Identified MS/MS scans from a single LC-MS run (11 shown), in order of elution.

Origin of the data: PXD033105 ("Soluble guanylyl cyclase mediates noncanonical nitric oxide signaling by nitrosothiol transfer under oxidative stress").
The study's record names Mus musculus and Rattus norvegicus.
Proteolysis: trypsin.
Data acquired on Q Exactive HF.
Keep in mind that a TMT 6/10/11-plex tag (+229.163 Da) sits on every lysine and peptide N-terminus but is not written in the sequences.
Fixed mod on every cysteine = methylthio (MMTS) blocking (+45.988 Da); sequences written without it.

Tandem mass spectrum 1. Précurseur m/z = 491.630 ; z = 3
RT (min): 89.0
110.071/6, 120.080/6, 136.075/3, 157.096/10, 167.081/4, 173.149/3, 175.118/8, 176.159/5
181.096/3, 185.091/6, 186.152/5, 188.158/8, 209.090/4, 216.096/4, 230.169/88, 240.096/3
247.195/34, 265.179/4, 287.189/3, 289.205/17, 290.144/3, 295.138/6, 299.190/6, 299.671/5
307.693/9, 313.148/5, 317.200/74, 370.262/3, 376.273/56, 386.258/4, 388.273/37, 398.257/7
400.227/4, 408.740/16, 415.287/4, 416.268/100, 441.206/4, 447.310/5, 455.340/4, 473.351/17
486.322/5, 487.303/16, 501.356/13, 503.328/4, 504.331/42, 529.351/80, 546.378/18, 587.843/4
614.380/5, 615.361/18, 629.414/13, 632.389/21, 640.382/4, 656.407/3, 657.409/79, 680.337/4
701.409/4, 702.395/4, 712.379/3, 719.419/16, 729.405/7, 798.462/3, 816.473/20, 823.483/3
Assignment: SVLQPSQQK (prob. 99%)
Peak assignments: 416.268: b2, 230.169: intact tag, 529.351: b3, 657.409: b4, 317.200: b1, 376.273: y1, 504.331: y2, 388.273: a2, 632.389: y3, 816.473: y5, 615.361: y3-NH3, 289.205: a1, 487.303: y2-NH3, 719.419: y4, 408.740: y5(2+), 629.414: a4, 501.356: a3, 157.096: internal PS-CO, 398.257: b2-H2O, 185.091: internal PS, 295.138: internal QPS-H2O, 614.380: y3-H2O, 313.148: internal QPS, 486.322: y2-H2O, 702.395: y4-NH3, 167.081: internal PS-H2O, 400.227: y5-NH3(2+), 216.096: internal SQ, 640.382: b4-NH3, 701.409: y4-H2O, 441.206: internal QPSQ, 798.462: y5-H2O, 823.483: b6-H2O

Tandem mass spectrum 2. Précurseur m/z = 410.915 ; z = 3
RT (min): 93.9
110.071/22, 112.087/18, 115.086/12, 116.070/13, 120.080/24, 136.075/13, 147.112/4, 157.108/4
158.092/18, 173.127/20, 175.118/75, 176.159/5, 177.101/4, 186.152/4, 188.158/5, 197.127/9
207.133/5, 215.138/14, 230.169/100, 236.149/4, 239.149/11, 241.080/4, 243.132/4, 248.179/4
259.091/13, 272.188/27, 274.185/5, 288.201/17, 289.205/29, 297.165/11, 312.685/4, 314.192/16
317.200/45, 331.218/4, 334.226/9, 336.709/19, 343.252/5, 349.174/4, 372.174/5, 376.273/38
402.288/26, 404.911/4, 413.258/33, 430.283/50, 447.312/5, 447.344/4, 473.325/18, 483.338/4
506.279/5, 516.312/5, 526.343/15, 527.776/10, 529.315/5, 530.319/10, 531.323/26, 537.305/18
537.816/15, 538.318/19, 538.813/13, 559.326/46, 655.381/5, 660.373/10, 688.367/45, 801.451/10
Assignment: SIEEIVRR (prob. 99%)
Peak assignments: 230.169: intact tag, 175.118: y1, 430.283: b2, 559.326: b3, 317.200: b1, 688.367: b4, 413.258: y3-NH3, 289.205: a1, 272.188: y4(2+), 402.288: a2, 336.709: y5(2+), 112.087: imm R-NH3, 158.092: y1-NH3, 314.192: y2-NH3, 526.343: y4-NH3, 215.138: internal IE-CO, 259.091: internal EE, 660.373: a4, 801.451: b5, 655.381: y5-NH3, 372.174: internal IEE, 207.133: y3-NH3(2+), 243.132: internal IE, 241.080: internal EE-H2O, 331.218: y2, 404.911: p-H2O(3+), 157.108: y1-H2O

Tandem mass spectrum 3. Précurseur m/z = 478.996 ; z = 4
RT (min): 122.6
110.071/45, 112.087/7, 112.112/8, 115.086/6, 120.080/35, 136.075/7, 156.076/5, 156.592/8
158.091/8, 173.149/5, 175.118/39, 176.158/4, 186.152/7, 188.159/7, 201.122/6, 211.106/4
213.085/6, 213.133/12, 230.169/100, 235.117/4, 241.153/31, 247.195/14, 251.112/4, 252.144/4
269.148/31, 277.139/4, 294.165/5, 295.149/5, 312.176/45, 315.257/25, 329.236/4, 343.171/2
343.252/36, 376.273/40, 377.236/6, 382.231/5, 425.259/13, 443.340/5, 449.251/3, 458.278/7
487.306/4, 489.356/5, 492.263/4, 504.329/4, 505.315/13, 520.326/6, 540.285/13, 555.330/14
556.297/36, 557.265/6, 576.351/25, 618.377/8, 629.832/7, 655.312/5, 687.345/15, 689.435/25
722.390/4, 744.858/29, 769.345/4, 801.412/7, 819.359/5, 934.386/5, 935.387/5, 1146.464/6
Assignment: IPDGERVDFDDIHR (prob. 99%)
Peak assignments: 230.169: intact tag, 110.071: imm H, 312.176: y2, 175.118: y1, 343.252: b1, 556.297: b8(2+), 120.080: imm F, 744.858: b11(2+), 315.257: a1, 687.345: b10(2+), 555.330: b3, 540.285: y4, 425.259: y3, 213.133: y3(2+), 158.091: y1-NH3, 156.592: y2(2+), 629.832: b9(2+), 112.087: imm R-NH3, 213.085: internal PD, 655.312: y5, 295.149: y2-NH3, 294.165: y2-H2O, 449.251: b6(2+), 343.171: internal GER

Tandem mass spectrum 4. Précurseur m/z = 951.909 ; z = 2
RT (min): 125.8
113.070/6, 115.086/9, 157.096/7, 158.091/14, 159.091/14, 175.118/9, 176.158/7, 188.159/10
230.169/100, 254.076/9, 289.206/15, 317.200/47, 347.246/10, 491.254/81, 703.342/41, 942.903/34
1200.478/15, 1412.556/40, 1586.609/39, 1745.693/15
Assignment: SPSSDSWTCADASTGR (prob. 90%)
Peak assignments: 230.169: intact tag, 491.254: y5, 317.200: b1, 703.342: b5, 1412.556: b11, 1586.609: y15, 942.903: p-H2O(2+), 289.206: a1, 1200.478: y11, 159.091: imm W, 158.091: y1-NH3, 175.118: y1

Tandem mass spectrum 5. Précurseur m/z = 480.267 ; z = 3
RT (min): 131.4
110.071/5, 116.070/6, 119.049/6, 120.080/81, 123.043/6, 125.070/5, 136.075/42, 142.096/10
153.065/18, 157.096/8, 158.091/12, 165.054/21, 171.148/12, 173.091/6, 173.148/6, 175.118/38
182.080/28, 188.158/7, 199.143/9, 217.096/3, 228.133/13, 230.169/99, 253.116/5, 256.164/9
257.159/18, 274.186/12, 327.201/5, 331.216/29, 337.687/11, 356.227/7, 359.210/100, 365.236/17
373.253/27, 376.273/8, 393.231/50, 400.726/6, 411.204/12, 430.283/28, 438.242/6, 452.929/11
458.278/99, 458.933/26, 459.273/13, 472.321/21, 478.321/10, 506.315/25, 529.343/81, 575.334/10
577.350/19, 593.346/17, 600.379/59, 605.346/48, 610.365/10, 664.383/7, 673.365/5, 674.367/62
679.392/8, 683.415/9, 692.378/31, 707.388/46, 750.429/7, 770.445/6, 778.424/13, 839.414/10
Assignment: EVFSM(ox)AGVVVR (prob. 99%)
Peak assignments: 359.210: b1, 230.169: intact tag, 458.278: b2, 529.343: y5, 120.080: imm F, 674.367: b4-H2O, 600.379: y6, 605.346: b3, 175.118: y1, 692.378: b4, 331.216: a1, 430.283: a2, 373.253: y3, 458.933: p-CH4SO(3+), 472.321: y4, 577.350: a3, 257.159: y2-NH3, 228.133: internal AGV, 158.091: y1-NH3, 274.186: y2, 171.148: internal VV-CO, 839.414: b5, 199.143: internal VV, 683.415: y7-CH4SO, 256.164: internal GVV, 157.096: internal GV, 664.383: a4, 356.227: y3-NH3, 770.445: y8-CH4SO, 327.201: internal AGVV

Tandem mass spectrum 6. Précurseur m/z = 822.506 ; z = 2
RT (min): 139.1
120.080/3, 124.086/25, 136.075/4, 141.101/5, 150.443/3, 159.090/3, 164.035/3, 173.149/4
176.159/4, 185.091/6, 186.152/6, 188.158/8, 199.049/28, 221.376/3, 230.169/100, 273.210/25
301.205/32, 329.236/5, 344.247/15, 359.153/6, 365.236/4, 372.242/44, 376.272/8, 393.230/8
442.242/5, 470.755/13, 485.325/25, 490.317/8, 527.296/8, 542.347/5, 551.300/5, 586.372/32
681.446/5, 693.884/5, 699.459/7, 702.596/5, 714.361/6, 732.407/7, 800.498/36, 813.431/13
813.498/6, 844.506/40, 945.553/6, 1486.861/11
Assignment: AALTLTPSAVNK (prob. 99%)
Peak assignments: 230.169: intact tag, 372.242: b2, 844.506: y6, 800.498: b6, 301.205: b1, 586.372: b4, 485.325: b3, 273.210: a1, 344.247: a2, 376.272: y1, 490.317: y2, 699.459: b5, 945.553: y7, 813.498: p-H2O(2+), 185.091: internal PS, 681.446: b5-H2O

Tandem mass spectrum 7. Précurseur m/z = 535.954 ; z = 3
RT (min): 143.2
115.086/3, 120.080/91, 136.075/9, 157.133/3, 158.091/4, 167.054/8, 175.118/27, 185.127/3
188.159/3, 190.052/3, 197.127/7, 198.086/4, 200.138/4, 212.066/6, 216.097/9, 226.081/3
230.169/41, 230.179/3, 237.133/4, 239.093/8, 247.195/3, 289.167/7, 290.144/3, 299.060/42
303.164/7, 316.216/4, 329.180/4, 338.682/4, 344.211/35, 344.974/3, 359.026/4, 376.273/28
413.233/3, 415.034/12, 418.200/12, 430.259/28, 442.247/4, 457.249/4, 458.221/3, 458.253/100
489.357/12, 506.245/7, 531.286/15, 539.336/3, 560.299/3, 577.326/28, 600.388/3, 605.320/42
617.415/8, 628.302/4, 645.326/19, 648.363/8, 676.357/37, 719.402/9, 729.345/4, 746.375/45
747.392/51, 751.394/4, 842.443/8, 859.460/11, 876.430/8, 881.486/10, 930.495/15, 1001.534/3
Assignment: NNFAALTNLQDR (prob. 99%)
Peak assignments: 458.253: b2, 120.080: imm F, 747.392: b5, 746.375: y6, 605.320: b3, 230.169: intact tag, 676.357: b4, 344.211: b1, 430.259: a2, 577.326: a3, 175.118: y1, 645.326: y5, 531.286: y4, 930.495: y8, 418.200: y3, 859.460: y7, 216.097: internal TN, 719.402: a5, 648.363: a4, 198.086: internal TN-H2O, 329.180: internal LTN, 158.091: y1-NH3, 316.216: a1, 729.345: y6-NH3, 628.302: y5-NH3, 157.133: internal AL-CO, 290.144: y2, 1001.534: y9, 185.127: internal AL

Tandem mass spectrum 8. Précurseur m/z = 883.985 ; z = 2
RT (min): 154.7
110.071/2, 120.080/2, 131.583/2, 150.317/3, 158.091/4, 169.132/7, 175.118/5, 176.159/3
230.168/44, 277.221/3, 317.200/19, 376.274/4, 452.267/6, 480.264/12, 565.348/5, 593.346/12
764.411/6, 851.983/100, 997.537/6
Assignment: SYLLSM(ox)GIANPVTR (prob. 90%)
Peak assignments: 851.983: p-CH4SO(2+), 230.168: intact tag, 317.200: b1, 593.346: b3, 480.264: b2, 997.537: y10-CH4SO, 452.267: a2, 565.348: a3, 175.118: y1, 158.091: y1-NH3

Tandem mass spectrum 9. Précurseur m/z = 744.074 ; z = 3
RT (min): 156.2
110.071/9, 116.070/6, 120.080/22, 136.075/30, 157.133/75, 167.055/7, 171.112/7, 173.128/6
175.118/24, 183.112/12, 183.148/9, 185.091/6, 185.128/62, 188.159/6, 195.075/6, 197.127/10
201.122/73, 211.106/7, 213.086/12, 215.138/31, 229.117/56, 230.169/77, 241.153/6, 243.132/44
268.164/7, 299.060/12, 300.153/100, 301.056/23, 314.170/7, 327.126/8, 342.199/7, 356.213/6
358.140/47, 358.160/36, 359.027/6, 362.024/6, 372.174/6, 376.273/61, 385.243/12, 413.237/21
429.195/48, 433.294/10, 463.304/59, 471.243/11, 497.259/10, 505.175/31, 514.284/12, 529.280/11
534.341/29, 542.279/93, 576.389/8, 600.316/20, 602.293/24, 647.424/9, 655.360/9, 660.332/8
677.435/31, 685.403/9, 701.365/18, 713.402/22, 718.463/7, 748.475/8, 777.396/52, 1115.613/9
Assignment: M(ox)SEALPLGAPDGGAALASK (prob. 90%)
Peak assignments: 230.169: intact tag, 376.273: y1, 463.304: y2, 777.396: b5, 534.341: y3, 713.402: b5-CH4SO, 600.316: b4-CH4SO, 529.280: b3-CH4SO, 1115.613: y10, 647.424: y4, 718.463: y5

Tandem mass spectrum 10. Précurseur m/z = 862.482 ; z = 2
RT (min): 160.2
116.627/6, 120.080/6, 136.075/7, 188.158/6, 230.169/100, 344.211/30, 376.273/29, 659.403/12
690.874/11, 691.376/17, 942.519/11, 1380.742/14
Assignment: NPPPFPGEPWK (prob. 90%)
Peak assignments: 230.169: intact tag, 344.211: b1, 376.273: y1, 691.376: y10(2+) 13C, 1380.742: y10, 659.403: y3, 942.519: y6, 690.874: y10(2+), 120.080: imm F

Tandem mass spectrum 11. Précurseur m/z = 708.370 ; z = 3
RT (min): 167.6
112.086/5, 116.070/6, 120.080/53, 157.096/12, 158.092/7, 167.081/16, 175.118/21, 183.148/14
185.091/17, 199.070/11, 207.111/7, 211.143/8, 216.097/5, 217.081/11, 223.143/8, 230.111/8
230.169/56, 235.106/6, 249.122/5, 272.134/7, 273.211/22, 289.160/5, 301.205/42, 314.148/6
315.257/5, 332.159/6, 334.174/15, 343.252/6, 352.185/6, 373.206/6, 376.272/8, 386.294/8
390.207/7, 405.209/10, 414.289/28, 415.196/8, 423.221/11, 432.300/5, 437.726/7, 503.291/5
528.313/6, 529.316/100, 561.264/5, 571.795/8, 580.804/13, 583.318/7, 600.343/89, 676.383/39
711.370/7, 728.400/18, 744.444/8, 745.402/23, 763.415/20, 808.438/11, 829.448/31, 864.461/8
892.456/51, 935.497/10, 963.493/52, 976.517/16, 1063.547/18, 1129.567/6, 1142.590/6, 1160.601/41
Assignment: ALDFSEAPSFTQPLTNR (prob. 99%)
Peak assignments: 529.316: b3, 600.343: y5, 230.169: intact tag, 120.080: imm F, 963.493: b7, 892.456: b6, 301.205: b1, 1160.601: y10, 676.383: b4, 829.448: y7, 414.289: b2, 745.402: b5-H2O, 273.211: a1, 175.118: y1, 763.415: b5, 728.400: y6, 1063.547: y9, 185.091: internal PS, 167.081: internal PS-H2O, 976.517: y8, 183.148: internal PL-CO, 580.804: y10(2+), 157.096: internal PS-CO, 199.070: internal SE-H2O, 217.081: internal SE, 935.497: a7, 386.294: a2, 864.461: a6, 571.795: y10-H2O(2+), 211.143: internal PL, 230.111: internal TQ, 272.134: y2-NH3, 583.318: y5-NH3, 207.111: internal FS-CO, 711.370: y6-NH3, 158.092: y1-NH3, 390.207: y3, 332.159: internal PSF, 1129.567: b9-H2O, 314.148: internal PSF-H2O, 235.106: internal FS, 1142.590: y10-H2O, 216.097: internal TN, 249.122: internal FT, 503.291: y4, 112.086: imm R-NH3, 561.264: internal PSFTQ, 289.160: y2